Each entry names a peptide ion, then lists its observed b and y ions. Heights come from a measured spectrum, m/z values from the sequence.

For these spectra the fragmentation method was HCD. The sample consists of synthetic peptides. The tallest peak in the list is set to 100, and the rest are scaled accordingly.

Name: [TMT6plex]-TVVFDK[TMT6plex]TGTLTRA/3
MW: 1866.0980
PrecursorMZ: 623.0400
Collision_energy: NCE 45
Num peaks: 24
246.156 11 y2
331.218 100 b1
347.204 10 y3
430.286 97 b2
460.288 10 y4
529.355 79 b3
538.835 44 y8²⁺
561.336 6 y5
574.858 19 b6²⁺
596.348 4 y9²⁺
618.357 18 y6
625.381 6 b7²⁺
653.892 19 b8²⁺
669.883 7 y10²⁺
676.423 13 b4
704.416 17 b9²⁺
719.405 24 y7
760.958 6 b10²⁺
768.951 6 y12²⁺
791.450 43 b5
811.482 7 b11²⁺
1076.662 6 y8
1191.689 6 y9
1338.758 7 y10

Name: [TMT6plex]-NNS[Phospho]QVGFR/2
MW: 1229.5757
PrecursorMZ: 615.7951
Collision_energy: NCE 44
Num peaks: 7
175.119 100 y1
322.187 12 y2
344.213 44 b1
379.209 32 y3
458.256 24 b2
478.277 16 y4
606.336 10 y5

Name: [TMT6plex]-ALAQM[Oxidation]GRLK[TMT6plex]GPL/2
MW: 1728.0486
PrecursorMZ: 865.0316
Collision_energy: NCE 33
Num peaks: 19
229.155 5 y2
301.207 95 b1
414.291 100 b2
485.328 84 b3
487.276 5 b7²⁺
613.387 39 b4
643.434 23 y4
658.390 5 y10²⁺
714.932 10 y11²⁺
722.447 50 b9²⁺
750.958 32 b10²⁺
756.518 26 y5
799.484 13 b11²⁺
912.619 5 y6
969.641 24 y7
1244.735 5 y9
1315.772 11 y10
1428.856 10 y11
1500.908 10 b10

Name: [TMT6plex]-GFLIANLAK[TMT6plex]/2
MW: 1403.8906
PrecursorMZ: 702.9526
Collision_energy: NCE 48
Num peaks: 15
287.192 51 b1
376.276 32 y1
434.260 100 b2
447.313 27 y2
547.344 88 b3
560.397 11 y3
660.428 40 b4
674.440 10 y4
731.465 24 b5
745.477 13 y5
845.508 24 b6
858.561 4 y6
958.592 4 b7
971.645 2 y7
1029.629 2 b8

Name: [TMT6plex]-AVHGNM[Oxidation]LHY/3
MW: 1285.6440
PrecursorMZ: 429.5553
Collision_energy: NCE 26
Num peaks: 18
182.081 30 y1
269.171 50 b3²⁺
297.682 19 b4²⁺
301.207 13 b1
319.140 29 y2
354.703 39 b5²⁺
400.276 100 b2
428.221 97 b6²⁺
432.224 5 y3
444.195 7 y7²⁺
484.763 45 b7²⁺
537.335 12 b3
553.292 22 b8²⁺
579.260 4 y4
693.302 5 y5
708.399 4 b5
750.324 36 y6
968.518 11 b7

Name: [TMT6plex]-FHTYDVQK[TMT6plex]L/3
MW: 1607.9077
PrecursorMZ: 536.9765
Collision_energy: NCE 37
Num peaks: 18
132.102 2 y1
257.652 27 b2²⁺
308.176 32 b3²⁺
377.239 22 b1
389.708 5 b4²⁺
447.221 100 b5²⁺
489.360 53 y2
496.756 5 b6²⁺
514.298 48 b2
560.785 1 b7²⁺
615.345 17 b3
617.418 42 y3
716.487 17 y4
778.409 2 b4
831.514 21 y5
893.435 21 b5
992.504 3 b6
994.577 5 y6

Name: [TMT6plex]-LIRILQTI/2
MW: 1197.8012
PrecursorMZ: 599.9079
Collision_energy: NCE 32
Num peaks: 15
132.102 12 y1
233.150 47 y2
343.254 22 b1
361.208 7 y3
363.265 14 b4²⁺
419.807 21 b5²⁺
456.338 11 b2
483.837 79 b6²⁺
534.361 100 b7²⁺
612.439 7 b3
725.523 4 b4
743.477 8 y6
838.608 12 b5
856.561 27 y7
966.666 21 b6

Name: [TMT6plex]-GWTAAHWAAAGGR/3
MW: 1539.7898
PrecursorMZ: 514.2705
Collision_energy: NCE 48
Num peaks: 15
175.119 38 y1
232.140 5 y2
287.192 39 b1
289.162 10 y3
360.199 17 y4
431.236 31 y5
473.271 49 b2
502.273 64 y6
555.788 1 b8²⁺
574.319 96 b3
645.356 100 b4
688.353 31 y7
716.393 46 b5
853.452 2 b6
896.449 1 y9

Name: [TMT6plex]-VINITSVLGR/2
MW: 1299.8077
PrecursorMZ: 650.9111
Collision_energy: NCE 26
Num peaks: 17
175.119 34 y1
232.140 6 y2
329.239 86 b1
345.224 8 y3
442.323 40 b2
531.325 8 y5
556.366 18 b3
632.373 26 y6
669.450 20 b4
745.457 15 y7
770.497 11 b5
857.529 14 b6
859.500 48 y8
956.598 28 b7
972.584 100 y9
1069.682 24 b8
1126.703 20 b9

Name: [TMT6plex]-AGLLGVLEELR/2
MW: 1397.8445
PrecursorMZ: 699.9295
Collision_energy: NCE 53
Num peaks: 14
175.119 100 y1
288.203 70 y2
301.207 39 b1
358.229 77 b2
417.246 11 y3
471.313 66 b3
546.288 2 y4
584.397 28 b4
641.418 71 b5
659.372 2 y5
740.487 17 b6
758.441 1 y6
815.462 2 y7
853.571 3 b7

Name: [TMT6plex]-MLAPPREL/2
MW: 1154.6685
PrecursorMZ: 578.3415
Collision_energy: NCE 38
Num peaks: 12
132.102 4 y1
361.211 35 b1
417.246 3 y3
448.273 32 b6²⁺
474.295 37 b2
512.794 8 b7²⁺
514.298 4 y4
545.332 100 b3
611.351 32 y5
642.385 4 b4
682.388 24 y6
795.472 27 y7